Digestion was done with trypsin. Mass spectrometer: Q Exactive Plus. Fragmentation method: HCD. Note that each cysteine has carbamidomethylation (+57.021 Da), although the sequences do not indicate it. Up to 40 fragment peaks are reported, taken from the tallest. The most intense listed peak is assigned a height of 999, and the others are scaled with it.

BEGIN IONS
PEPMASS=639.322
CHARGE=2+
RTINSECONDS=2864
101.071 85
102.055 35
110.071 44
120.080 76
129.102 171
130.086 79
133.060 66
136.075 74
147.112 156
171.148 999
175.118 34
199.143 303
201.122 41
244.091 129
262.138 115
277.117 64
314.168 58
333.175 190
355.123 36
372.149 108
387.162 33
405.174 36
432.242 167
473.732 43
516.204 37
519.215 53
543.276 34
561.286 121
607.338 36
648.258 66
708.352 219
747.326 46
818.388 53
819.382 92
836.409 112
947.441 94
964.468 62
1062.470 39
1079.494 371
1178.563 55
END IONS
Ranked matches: {"VVDQQFEVADK": 0.99}
Bond coverage: 10 of 10
Measured neutral mass: 1276.629 Da
Ion assignments: 101.071 = imm Q, 102.055 = imm E, 120.080 = imm F, 129.102 = y1-18, 130.086 = y1-17, 147.112 = y1, 171.148 = a2, 199.143 = b2, 244.091 = internal DQ, 262.138 = y2, 277.117 = internal FE, 314.168 = b3, 333.175 = y3, 372.149 = internal DQQ, 387.162 = internal QFE-18, 405.174 = internal QFE, 432.242 = y4, 473.732 = y8-18^2, 519.215 = internal DQQF, 543.276 = y5-18, 561.286 = y5, 708.352 = y6, 819.382 = y7-17, 836.409 = y7, 947.441 = y8-17, 964.468 = y8, 1062.470 = y9-17, 1079.494 = y9, 1178.563 = y10